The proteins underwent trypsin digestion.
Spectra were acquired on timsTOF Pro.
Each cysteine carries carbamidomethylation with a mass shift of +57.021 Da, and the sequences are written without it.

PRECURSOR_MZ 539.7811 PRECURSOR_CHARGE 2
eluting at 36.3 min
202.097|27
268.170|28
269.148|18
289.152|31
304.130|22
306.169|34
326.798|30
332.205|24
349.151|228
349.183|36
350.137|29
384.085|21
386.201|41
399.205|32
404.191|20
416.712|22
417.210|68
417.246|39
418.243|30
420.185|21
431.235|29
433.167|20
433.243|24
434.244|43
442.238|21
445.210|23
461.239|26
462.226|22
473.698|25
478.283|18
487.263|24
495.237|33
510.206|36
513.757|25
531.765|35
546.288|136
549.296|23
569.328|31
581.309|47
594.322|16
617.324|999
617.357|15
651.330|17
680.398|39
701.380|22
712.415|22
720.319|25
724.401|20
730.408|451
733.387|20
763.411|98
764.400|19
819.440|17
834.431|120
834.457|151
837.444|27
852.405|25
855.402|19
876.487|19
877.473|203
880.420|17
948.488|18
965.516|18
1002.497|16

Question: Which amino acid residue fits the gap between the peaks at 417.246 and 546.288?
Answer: The residue mass of glutamate (E) is 129.043, which matches the gap of 129.042.

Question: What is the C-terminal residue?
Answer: Arginine (R)

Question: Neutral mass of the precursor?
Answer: 1077.548 Da = 2 × (m/z − 1.00728).

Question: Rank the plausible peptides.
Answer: SNFIAELER
Reliability: 99%
Alternative assignments: none in contention

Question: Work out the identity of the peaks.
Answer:
417.246	y3
546.288	y4
617.324	y5
730.408	y6
877.473	y7
349.151	b3
462.226	b4
487.263	y8-H2O²⁺
445.210	b4-NH3
461.239	int(FIAE)

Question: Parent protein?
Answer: Citramalate synthase (BruAb1_0698, Q57E61), residues 341 to 349.

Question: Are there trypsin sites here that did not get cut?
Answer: No, none.

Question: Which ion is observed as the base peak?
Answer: The peak at m/z 617.324 belongs to y5, i.e. the last 5 residues (AELER), charge 1+.

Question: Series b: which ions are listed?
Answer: b3 and b4.